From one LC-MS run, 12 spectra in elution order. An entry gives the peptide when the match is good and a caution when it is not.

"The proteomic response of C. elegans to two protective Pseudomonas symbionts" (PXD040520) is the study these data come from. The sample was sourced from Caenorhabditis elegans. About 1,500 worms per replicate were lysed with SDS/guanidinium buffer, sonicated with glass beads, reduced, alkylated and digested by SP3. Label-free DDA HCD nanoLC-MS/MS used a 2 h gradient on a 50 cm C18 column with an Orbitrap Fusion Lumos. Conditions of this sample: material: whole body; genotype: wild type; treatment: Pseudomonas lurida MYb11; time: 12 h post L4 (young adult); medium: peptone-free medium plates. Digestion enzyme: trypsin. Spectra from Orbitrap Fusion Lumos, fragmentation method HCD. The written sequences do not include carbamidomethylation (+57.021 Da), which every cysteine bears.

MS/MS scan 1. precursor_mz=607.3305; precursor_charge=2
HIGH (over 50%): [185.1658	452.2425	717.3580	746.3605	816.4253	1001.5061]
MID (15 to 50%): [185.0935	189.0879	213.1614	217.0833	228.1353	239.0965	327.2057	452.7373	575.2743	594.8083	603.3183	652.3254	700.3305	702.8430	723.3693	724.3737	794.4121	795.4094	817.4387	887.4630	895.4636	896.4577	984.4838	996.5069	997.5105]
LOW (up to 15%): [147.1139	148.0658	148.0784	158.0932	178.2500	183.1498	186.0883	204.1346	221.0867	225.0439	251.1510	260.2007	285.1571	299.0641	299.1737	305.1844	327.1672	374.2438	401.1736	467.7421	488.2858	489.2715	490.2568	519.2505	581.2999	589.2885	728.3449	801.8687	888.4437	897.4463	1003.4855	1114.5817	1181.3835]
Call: VLNAVNNN[Deamidated]NLK (low) or VLNAVNN[Deamidated]NNLK (low)
Localization is not certain.
Measured neutral mass: 1212.646 Da
Annotated peaks, taking the likeliest candidate: 147.1139 -> y1+, 260.2007 -> y2+, 374.2438 -> y3+, 489.2715 -> y4+, 603.3183 -> y5+, 717.3580 -> y6+, 816.4253 -> y7+, 887.4630 -> y8+, 1001.5061 -> y9+, 1114.5817 -> y10+, 213.1614 -> b2+, 327.2057 -> b3+, 700.3305 -> y6-NH3+, 984.4838 -> y9-NH3+, 185.1658 -> a2+, 285.1571 -> internal NAV, 299.1737 -> internal LNA

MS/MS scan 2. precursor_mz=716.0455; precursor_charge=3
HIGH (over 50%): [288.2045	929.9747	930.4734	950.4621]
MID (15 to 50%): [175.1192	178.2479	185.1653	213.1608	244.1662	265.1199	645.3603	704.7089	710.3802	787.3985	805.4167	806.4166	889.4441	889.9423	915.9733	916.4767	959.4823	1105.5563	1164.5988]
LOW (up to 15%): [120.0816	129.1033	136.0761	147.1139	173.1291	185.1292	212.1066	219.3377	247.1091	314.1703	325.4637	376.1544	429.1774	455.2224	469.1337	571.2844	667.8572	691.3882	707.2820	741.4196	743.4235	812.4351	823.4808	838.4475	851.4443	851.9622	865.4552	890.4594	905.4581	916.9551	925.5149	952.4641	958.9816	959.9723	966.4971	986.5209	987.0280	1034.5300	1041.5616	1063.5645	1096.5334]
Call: unassigned
Measured neutral mass: 2145.115 Da

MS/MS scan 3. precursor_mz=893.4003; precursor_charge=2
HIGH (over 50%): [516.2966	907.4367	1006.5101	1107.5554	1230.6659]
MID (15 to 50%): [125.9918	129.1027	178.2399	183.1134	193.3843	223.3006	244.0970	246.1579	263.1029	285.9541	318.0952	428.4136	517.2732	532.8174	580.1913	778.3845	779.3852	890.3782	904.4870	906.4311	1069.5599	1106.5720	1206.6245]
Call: FDSDDVTVQFDGVN[Deamidated]AR (high) or FDSDDVTVQ[Deamidated]FDGVNAR (very low)
Localization is not certain.
Modified residues: deamidation on N14; Formula: C76H112N20O30; Precursor error: +0.4 ppm; Intensity explained: 46%; Backbone bonds with an ion: 8 of 15; Measured neutral mass: 1784.786 Da
Annotated peaks, taking the likeliest candidate: 246.1579 -> y2+, 517.2732 -> y5+, 779.3852 -> y7+, 907.4367 -> y8+, 1006.5101 -> y9+, 1107.5554 -> y10+, 1206.6245 -> y11+, 263.1029 -> b2+, 580.1913 -> b5+, 318.0952 -> internal DSD

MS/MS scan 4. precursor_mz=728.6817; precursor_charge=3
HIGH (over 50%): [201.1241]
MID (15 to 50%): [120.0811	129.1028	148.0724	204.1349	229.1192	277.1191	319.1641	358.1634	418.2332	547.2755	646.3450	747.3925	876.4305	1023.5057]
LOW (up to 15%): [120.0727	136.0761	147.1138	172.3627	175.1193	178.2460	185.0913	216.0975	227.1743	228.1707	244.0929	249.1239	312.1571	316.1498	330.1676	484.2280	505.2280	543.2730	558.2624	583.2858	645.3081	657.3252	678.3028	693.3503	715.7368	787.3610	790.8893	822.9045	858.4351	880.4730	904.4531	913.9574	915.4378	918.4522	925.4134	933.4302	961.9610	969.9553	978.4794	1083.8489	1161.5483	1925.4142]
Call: DLEFVKGEN[Deamidated]QFETVEVDGK (high) or DLEFVKGENQ[Deamidated]FETVEVDGK (very low)
Localization is not certain.
Modified residues: deamidation on N9; Formula: C96H146N22O36; Precursor error: -1.7 ppm; Intensity explained: 70%; Backbone bonds with an ion: 14 of 18; Measured neutral mass: 2183.023 Da
Annotated peaks, taking the likeliest candidate: 147.1138 -> y1+, 204.1349 -> y2+, 319.1641 -> y3+, 418.2332 -> y4+, 547.2755 -> y5+, 646.3450 -> y6+, 747.3925 -> y7+, 876.4305 -> y8+, 1023.5057 -> y9+, 790.8893 -> y14++, 913.9574 -> y16++, 978.4794 -> y17++, 229.1192 -> b2+, 358.1634 -> b3+, 505.2280 -> b4+, 918.4522 -> b8+, 1161.5483 -> b10+, 129.1028 -> y1-H2O+, 858.4351 -> y8-H2O+, 969.9553 -> y17-NH3++, 201.1241 -> a2+, 330.1676 -> a3+, 216.0975 -> internal N[Deamidated]Q-CO, 228.1707 -> internal VK, 244.0929 -> internal N[Deamidated]Q, 249.1239 -> internal EF-CO, 277.1191 -> internal EF, 120.0811 -> imm F

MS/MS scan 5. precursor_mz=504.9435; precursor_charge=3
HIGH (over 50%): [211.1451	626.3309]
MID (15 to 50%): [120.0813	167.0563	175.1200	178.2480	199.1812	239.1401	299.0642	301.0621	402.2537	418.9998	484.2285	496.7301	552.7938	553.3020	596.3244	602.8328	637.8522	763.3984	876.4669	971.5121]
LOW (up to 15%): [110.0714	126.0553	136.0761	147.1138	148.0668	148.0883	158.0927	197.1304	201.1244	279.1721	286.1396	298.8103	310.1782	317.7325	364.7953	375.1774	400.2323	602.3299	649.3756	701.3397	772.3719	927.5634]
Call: [Formyl]-PLAVDLLHPEPQR (high)
Modified residues: formylation on the N-terminus; Formula: C68H109N19O20; Precursor error: -0.6 ppm; Intensity explained: 44%; Backbone bonds with an ion: 9 of 12; Measured neutral mass: 1511.809 Da
Annotated peaks: 175.1200 -> y1+, 400.2323 -> y3+, 626.3309 -> y5+, 763.3984 -> y6+, 876.4669 -> y7+, 552.7938 -> y9++, 602.3299 -> y10++, 637.8522 -> y11++, 126.0553 -> b1+, 239.1401 -> b2+, 310.1782 -> b3+, 158.0927 -> y1-NH3+, 211.1451 -> a2+, 286.1396 -> internal AVD, 110.0714 -> imm H

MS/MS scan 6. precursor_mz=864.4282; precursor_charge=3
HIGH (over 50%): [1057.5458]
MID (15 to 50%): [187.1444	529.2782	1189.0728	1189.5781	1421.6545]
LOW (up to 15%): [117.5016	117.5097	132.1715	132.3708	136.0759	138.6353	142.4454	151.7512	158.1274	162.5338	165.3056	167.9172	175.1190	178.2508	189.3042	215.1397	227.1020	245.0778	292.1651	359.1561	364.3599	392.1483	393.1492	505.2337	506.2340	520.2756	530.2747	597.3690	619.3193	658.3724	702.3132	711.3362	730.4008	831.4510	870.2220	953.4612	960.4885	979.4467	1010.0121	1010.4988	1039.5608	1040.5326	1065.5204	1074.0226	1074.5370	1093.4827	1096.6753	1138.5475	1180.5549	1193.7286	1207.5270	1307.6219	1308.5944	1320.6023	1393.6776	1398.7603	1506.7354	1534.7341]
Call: TITEQIQEVENNIPETSHFLAR with a sodium ion in place of a proton (+21.982 Da) (unlocalised) (high)
Measured neutral mass: 2590.263 Da
Annotated peaks: 175.1190 -> y1+, 730.4008 -> y6+, 831.4510 -> y7+, 960.4885 -> y8+, 1057.5458 -> y9+, 529.2782 -> y9++, 953.4612 -> y16++, 1010.0121 -> y17++, 1074.0226 -> y18++, 1138.5475 -> y19++, 1189.0728 -> y20++, 215.1397 -> b2+, 1307.6219 -> b11+, 1421.6545 -> b12+, 1534.7341 -> b13+, 1040.5326 -> y9-NH3+, 520.2756 -> y9-H2O++, 1065.5204 -> y18-NH3++, 1180.5549 -> y20-NH3++, 187.1444 -> a2+, 1506.7354 -> a13+, 227.1020 -> internal PE, 359.1561 -> internal TEQ, 1189.5781 -> y20++ M+1

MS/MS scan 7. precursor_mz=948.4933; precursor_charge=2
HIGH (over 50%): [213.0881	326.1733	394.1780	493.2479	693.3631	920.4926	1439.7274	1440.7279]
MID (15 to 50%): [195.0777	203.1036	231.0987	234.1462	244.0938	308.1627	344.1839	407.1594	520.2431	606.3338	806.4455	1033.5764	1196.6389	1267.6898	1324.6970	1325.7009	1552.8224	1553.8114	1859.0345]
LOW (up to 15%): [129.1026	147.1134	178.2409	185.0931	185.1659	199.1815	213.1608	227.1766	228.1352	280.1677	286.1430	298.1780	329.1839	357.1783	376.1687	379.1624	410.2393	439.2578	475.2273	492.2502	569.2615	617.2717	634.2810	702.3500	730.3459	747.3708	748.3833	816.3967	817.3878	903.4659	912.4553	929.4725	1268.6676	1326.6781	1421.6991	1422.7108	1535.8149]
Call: ETILN[Deamidated]GAYLNLSLVCSK (high)
Modified residues: deamidation on N5; Formula: C83H138N20O28S; Precursor error: +0.5 ppm; Intensity explained: 77%; Backbone bonds with an ion: 15 of 16; Measured neutral mass: 1894.972 Da
Annotated peaks: 147.1134 -> y1+, 234.1462 -> y2+, 394.1780 -> y3+, 493.2479 -> y4+, 606.3338 -> y5+, 693.3631 -> y6+, 806.4455 -> y7+, 920.4926 -> y8+, 1033.5764 -> y9+, 1196.6389 -> y10+, 1267.6898 -> y11+, 1324.6970 -> y12+, 1439.7274 -> y13+, 1552.8224 -> y14+, 231.0987 -> b2+, 344.1839 -> b3+, 129.1026 -> y1-H2O+, 376.1687 -> y3-H2O+, 903.4659 -> y8-NH3+, 1422.7108 -> y13-NH3+, 213.0881 -> b2-H2O+, 326.1733 -> b3-H2O+, 439.2578 -> b4-H2O+, 203.1036 -> a2+, 185.1659 -> internal LV-CO, 199.1815 -> internal IL-CO, 213.1608 -> internal LV, 227.1766 -> internal IL, 228.1352 -> internal LN, 244.0938 -> internal N[Deamidated]GA, 286.1430 -> internal LN[Deamidated]G, 357.1783 -> internal LN[Deamidated]GA, 407.1594 -> internal N[Deamidated]GAY, 1325.7009 -> y12+ M+1, 1440.7279 -> y13+ M+1

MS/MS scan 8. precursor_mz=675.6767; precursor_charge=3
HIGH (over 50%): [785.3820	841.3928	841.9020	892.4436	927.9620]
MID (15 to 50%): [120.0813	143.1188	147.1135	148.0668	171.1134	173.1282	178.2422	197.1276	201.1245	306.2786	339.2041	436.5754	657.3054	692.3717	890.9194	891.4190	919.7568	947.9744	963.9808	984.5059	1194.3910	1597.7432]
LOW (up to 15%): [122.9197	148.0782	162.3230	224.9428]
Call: VAATLPSDEELRDFDVLI with a sodium ion in place of a proton (+21.982 Da); the site is not settled (low)
Measured neutral mass: 2024.008 Da
Annotated peaks: 785.3820 -> y13++, 892.4436 -> y15++, 927.9620 -> y16++, 171.1134 -> b2+, 841.3928 -> b15++, 890.9194 -> b16++, 143.1188 -> a2+, 120.0813 -> imm F, 841.9020 -> b15++ M+1, 891.4190 -> b16++ M+1

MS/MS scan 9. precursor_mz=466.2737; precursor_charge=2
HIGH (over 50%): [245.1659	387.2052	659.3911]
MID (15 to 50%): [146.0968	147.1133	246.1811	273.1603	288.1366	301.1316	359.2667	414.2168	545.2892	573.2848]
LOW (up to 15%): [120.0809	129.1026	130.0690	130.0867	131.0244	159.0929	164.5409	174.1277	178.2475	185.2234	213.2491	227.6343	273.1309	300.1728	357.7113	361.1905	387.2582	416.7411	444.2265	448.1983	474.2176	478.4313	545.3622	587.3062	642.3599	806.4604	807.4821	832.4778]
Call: [Delta:H(2)C(2)]-VFNWLVK (high)
Modified residues: an acetaldehyde adduct on the N-terminus; Precursor error: +0.1 ppm; Intensity explained: 73%; Backbone bonds with an ion: 6 of 6; Measured neutral mass: 930.533 Da
Annotated peaks: 147.1133 -> y1+, 246.1811 -> y2+, 359.2667 -> y3+, 659.3911 -> y5+, 806.4604 -> y6+, 273.1603 -> b2+, 387.2052 -> b3+, 573.2848 -> b4+, 129.1026 -> y1-H2O+, 130.0867 -> y1-NH3+, 642.3599 -> y5-NH3+, 245.1659 -> a2+, 545.2892 -> a4+, 300.1728 -> internal WL, 301.1316 -> internal NW, 414.2168 -> internal NWL, 448.1983 -> internal FNW, 120.0809 -> imm F, 159.0929 -> imm W

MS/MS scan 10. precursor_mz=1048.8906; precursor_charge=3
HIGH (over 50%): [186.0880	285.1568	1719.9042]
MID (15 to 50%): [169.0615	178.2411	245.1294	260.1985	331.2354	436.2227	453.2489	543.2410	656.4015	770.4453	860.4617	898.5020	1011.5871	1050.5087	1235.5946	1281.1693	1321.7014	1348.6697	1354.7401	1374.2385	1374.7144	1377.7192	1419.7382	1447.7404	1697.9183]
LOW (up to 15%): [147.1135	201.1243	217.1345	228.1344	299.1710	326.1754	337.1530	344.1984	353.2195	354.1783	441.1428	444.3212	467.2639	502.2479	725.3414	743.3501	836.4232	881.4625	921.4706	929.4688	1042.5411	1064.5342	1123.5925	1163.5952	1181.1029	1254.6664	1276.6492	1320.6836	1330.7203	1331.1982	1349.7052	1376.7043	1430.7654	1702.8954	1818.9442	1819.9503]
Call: GQVLSVSIDEANLVPFVTNQLQNPDLALK + a sodium ion in place of a proton (+21.982 Da) (site open) (high)
Measured neutral mass: 3143.650 Da
Annotated peaks: 147.1135 -> y1+, 260.1985 -> y2+, 331.2354 -> y3+, 444.3212 -> y4+, 656.4015 -> y6+, 770.4453 -> y7+, 898.5020 -> y8+, 1011.5871 -> y9+, 1354.7401 -> y12+, 1697.9183 -> y15+, 1123.5925 -> y20++, 1181.1029 -> y21++, 1281.1693 -> y23++, 1330.7203 -> y24++, 1430.7654 -> y26++, 186.0880 -> b2+, 285.1568 -> b3+, 1050.5087 -> b10+, 1235.5946 -> b12+, 1348.6697 -> b13+, 1447.7404 -> b14+, 1321.7014 -> y24-H2O++, 169.0615 -> b2-NH3+, 467.2639 -> b5-H2O+, 1320.6836 -> a13+, 201.1243 -> internal LS, 217.1345 -> internal PF-CO, 228.1344 -> internal QV, 245.1294 -> internal PF, 299.1710 -> internal ANL, 344.1984 -> internal VPF, 453.2489 -> internal LQNP

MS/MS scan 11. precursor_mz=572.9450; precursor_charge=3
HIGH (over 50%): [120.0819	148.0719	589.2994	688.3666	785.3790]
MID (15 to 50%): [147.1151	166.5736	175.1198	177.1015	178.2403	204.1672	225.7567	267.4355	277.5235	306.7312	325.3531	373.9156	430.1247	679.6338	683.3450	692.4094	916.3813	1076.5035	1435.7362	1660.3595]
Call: FGFEDVQALVGDLER + a sodium ion in place of a proton (+21.982 Da) (site open) (low)
Measured neutral mass: 1715.813 Da
Annotated peaks: 175.1198 -> y1+, 589.2994 -> y5+, 688.3666 -> y6+, 683.3450 -> y12++, 785.3790 -> y14++, 916.3813 -> b8+, 177.1015 -> a2+, 120.0819 -> imm F

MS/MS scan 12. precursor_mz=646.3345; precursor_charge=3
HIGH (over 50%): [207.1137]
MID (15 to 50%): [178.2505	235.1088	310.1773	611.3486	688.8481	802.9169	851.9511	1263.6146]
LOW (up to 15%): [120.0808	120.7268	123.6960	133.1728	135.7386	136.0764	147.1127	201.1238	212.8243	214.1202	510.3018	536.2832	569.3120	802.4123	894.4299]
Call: SFVNLLSVTDDITSLYK, carrying a sodium ion in place of a proton (+21.982 Da) at an undetermined site (high)
Measured neutral mass: 1935.982 Da
Annotated peaks: 147.1127 -> y1+, 310.1773 -> y2+, 510.3018 -> y4+, 611.3486 -> y5+, 1263.6146 -> y11+, 688.8481 -> y12++, 802.4123 -> y14++, 851.9511 -> y15++, 235.1088 -> b2+, 207.1137 -> a2+, 201.1238 -> internal LS, 214.1202 -> internal VN, 120.0808 -> imm F, 136.0764 -> imm Y